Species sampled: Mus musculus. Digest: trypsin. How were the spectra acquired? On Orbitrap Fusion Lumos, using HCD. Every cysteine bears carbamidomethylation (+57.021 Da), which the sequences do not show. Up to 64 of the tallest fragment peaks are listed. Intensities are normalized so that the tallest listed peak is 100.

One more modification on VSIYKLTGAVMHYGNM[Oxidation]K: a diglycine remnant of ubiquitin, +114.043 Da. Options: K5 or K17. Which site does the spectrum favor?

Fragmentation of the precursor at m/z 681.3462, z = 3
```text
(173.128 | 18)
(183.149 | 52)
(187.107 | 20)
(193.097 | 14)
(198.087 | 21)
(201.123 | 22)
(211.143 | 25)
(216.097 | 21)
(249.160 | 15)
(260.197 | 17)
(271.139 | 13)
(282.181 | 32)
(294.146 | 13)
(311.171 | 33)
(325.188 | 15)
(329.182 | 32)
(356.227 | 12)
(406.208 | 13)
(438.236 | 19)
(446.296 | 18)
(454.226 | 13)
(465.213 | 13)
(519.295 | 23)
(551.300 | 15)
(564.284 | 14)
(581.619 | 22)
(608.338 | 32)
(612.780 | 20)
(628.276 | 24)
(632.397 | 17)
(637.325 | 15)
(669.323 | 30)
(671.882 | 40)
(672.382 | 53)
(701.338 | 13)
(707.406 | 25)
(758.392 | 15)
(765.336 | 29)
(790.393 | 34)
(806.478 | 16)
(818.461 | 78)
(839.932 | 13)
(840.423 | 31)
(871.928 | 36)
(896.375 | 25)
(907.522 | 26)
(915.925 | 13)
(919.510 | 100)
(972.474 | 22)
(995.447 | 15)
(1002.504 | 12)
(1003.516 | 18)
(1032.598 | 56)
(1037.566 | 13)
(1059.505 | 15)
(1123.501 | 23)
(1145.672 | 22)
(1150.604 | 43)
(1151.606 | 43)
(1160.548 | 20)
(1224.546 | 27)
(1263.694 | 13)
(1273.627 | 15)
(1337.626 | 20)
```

The ions y12++ at 669.323, b6 at 818.461 and b7 at 919.510 fit K5 and not K17. Modification site K5, peptide VSIYK[GG]LTGAVMHYGNM[Oxidation]K.

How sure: 0.99
Peak identities: 187.107 [b2], 282.181 [b3-H2O], 294.146 [y2], 329.182 [internal TGAV], 465.213 [y4], 519.295 [internal IYK[GG]], 581.619 [y14+++], 612.780 [y11++], 628.276 [y5], 637.325 [y12-CH4SO++], 669.323 [y12++], 701.338 [y6-CH4SO], 758.392 [y13-CH4SO++], 765.336 [y6], 790.393 [y13++], 818.461 [b6], 871.928 [y14++], 896.375 [y7], 919.510 [b7], 995.447 [y8], 1059.505 [y10-CH4SO], 1123.501 [y10], 1160.548 [y11-CH4SO], 1224.546 [y11], 1337.626 [y12]